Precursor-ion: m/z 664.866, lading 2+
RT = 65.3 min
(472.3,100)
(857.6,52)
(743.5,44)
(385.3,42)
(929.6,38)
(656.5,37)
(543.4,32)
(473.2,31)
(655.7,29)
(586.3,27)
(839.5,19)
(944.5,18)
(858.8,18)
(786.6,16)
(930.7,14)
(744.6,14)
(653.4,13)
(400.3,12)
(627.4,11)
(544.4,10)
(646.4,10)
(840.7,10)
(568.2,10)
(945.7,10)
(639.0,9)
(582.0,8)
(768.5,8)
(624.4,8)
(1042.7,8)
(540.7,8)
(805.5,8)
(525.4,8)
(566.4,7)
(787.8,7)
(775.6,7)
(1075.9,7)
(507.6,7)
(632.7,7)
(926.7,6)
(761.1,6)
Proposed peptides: {"SAQIWSLASPLR": "99%"}
Formula: C60H97N17O17
Theoretical neutral mass: 1327.7248 Da
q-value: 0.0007
Protein: Zinc finger protein 445 (ZNF445, P59923)
Organism: Homo sapiens
Identified fragments:
  385.3 y3
  472.3 y4
  543.4 y5
  656.5 y6
  743.5 y7
  929.6 y8
  1042.7 y9
  400.3 b4
  786.6 b7
  857.6 b8
  944.5 b9
  525.4 y5-H2O
  568.2 b5-H2O
  768.5 b7-H2O
  839.5 b8-H2O
  926.7 b9-H2O
  586.3 b5 or y10++
  473.2 y4 M+1
  544.4 y5 M+1
  744.6 y7 M+1
  787.8 b7 M+1
  930.7 y8 M+1
  945.7 b9 M+1

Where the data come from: Sample origin: Homo sapiens. Digestion of the proteins employed trypsin. These are CID spectra acquired on LTQ Orbitrap Velos. Fragments were measured at unit resolution, so match them within 0.5 m/z.